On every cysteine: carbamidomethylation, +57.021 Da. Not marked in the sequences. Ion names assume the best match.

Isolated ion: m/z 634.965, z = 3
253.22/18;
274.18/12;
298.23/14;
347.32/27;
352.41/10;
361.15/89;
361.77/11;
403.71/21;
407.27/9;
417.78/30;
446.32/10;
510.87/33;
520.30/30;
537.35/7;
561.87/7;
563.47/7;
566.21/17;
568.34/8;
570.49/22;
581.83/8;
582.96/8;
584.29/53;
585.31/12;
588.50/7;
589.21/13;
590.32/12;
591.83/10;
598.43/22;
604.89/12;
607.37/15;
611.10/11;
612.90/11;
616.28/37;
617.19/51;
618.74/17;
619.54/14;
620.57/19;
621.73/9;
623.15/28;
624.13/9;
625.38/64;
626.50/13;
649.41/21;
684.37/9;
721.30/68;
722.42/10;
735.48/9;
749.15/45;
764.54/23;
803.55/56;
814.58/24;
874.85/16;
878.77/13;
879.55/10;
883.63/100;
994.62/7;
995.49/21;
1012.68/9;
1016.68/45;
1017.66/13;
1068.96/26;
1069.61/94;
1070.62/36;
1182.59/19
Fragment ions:
m/z 298.23: b2
m/z 361.15: b6++
m/z 417.78: b7++
m/z 446.32: b8++
m/z 510.87: b9++
m/z 566.21: b5-H2O
m/z 584.29: b5
m/z 585.31: b5 isotope
m/z 591.83: y10++
m/z 721.30: b6
m/z 722.42: b6 isotope
m/z 803.55: y14++
m/z 883.63: y7 or y15++
m/z 994.62: y8-H2O
m/z 1012.68: y8
m/z 1069.61: y9
m/z 1070.62: y9 isotope
m/z 1182.59: y10
Sequences that fit:
1) HCASQHIGELDIEMEK[Label:13C(6)] (prob. 85%)
Chemical formula: C72[13C]6H125N23O28S2; Intensity explained: 44%; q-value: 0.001; Residues whose order the peaks leave open: H1-C2, A3-Q5, L10-K16

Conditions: The material is from Saccharomyces cerevisiae. enzyme=trypsin. Instrument used: LTQ Orbitrap. Fragment masses are of low resolution, good to about 0.5 m/z.